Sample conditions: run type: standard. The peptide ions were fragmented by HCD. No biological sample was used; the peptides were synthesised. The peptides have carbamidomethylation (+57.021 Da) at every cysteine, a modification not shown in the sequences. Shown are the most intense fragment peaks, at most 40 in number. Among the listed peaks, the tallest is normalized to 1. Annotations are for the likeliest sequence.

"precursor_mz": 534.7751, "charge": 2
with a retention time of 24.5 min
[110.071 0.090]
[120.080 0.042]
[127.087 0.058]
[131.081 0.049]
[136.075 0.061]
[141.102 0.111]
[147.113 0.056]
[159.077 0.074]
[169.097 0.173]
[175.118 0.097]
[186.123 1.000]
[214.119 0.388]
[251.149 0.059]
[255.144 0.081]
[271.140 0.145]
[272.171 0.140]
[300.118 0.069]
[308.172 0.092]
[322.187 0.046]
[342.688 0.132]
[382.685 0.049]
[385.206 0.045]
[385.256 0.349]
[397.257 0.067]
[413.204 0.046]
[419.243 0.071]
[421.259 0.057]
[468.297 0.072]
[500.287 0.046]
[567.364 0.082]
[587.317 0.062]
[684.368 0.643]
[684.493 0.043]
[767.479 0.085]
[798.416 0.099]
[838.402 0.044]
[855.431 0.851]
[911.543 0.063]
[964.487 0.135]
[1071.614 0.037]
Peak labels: y1 at 175.118, a2 at 186.123, b2 at 214.119, y2-NH3 at 255.144, b3 at 271.140, y2 at 272.171, PSD internal at 300.118, y6²⁺ at 342.688, y3 at 385.256, PSDL internal at 413.204, y4 at 500.287, y5 at 587.317, y6 at 684.368, y7 at 798.416, y8-NH3 at 838.402, y8 at 855.431
What it could be:
#1 NVGNPSDLPR [0.99]
Calculated monoisotopic mass: 1067.5360 Da; Cleavages seen: 8 of 9; Order taken from the database: N1-V2